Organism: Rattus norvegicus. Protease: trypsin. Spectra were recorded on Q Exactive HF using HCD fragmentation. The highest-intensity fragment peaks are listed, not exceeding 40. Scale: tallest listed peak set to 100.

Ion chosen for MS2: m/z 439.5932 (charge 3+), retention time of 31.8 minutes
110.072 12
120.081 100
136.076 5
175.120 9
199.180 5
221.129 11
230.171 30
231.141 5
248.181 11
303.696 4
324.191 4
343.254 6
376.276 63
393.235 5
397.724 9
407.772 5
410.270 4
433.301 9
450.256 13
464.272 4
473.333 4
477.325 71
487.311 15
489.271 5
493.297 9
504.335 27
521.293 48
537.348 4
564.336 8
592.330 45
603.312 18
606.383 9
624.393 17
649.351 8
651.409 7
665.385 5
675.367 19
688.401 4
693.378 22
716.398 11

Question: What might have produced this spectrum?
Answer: [+229.1629]-YGAATFTK[+229.1629]
Posterior probability: 99%
Not ruled out: none in contention

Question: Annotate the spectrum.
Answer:
* 376.28 = y1
* 477.33 = y2
* 624.39 = y3
* 393.24 = b1
* 450.26 = b2
* 521.29 = b3
* 592.33 = b4
* 693.38 = b5
* 606.38 = y3-H2O
* 303.70 = y3-H2O^2
* 675.37 = b5-H2O
* 493.30 = a3
* 564.34 = a4
* 665.39 = a5
* 120.08 = immonium F
* 136.08 = immonium Y
* 230.17 = intact tag